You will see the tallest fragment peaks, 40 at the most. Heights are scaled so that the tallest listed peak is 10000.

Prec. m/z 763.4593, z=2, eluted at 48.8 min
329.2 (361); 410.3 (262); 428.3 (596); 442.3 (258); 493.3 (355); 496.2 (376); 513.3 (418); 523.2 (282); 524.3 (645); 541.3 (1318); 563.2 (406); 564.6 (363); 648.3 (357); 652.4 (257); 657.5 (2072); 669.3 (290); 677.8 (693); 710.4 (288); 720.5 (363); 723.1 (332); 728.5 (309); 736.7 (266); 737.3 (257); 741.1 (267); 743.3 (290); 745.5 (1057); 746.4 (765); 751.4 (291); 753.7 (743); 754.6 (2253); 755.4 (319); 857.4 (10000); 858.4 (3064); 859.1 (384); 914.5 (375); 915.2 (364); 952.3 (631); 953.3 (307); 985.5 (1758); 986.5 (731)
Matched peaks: 857.4 [y9+]; 985.5 [y10+]; 657.5 [y13++]; 428.3 [b4+]; 541.3 [b5+]; 669.3 [b6+]; 743.3 [y8-NH3+]; 410.3 [b4-H2O+]; 523.2 [b5-H2O+]; 524.3 [b5-NH3+]; 652.4 [b6-NH3+]; 513.3 [a5+]; 754.6 [precursor-H2O++]; 858.4 [y9+ isotope]; 986.5 [y10+ isotope]
Hits:
1. IVTNLKPGAGVVTTR [0.90]
Modified residues: none

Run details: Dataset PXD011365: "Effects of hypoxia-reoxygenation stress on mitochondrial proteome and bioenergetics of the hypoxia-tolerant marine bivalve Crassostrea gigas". This one is from Magallana gigas. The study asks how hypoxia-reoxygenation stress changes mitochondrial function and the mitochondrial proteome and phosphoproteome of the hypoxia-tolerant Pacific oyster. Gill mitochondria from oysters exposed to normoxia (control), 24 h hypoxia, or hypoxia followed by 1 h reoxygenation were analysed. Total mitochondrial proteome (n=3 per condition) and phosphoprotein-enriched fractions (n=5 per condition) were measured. The sample: material: gill mitochondria; extract: phosphoprotein-enriched mitochondrial proteins. Digestion enzyme: trypsin. Note that fragmentation was by CID. The fragment scans are low resolution (about ±0.5 m/z).